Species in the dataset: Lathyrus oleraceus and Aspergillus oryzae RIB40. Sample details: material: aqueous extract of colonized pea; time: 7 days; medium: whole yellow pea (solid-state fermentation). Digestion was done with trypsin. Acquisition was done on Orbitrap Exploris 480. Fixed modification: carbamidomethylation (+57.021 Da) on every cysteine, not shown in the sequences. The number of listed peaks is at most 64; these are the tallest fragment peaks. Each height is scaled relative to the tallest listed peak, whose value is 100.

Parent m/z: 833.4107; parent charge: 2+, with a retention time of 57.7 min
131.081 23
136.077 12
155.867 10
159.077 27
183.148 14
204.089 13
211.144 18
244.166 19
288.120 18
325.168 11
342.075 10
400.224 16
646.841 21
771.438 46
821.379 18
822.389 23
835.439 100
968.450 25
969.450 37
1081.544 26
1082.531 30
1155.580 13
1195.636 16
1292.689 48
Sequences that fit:
1. SAESPLLFDGNYQPK: probable
Modifications: none
Theoretical neutral mass: 1664.8046 Da
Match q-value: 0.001
Protein match: Endo-1,4-beta-xylanase F3 (xynF3, Q96VB6)
Taxon: Aspergillus oryzae
Neutral mass: 1664.807 Da
Order not shown by the fragments: S1-A2, S4-L7, D9-Q13, P14-K15
Fragment matches: 131.081 [a2]; 136.077 [Y immonium]; 159.077 [b2]; 244.166 [y2]; 288.120 [b3]; 821.379 [y7]; 968.450 [y8]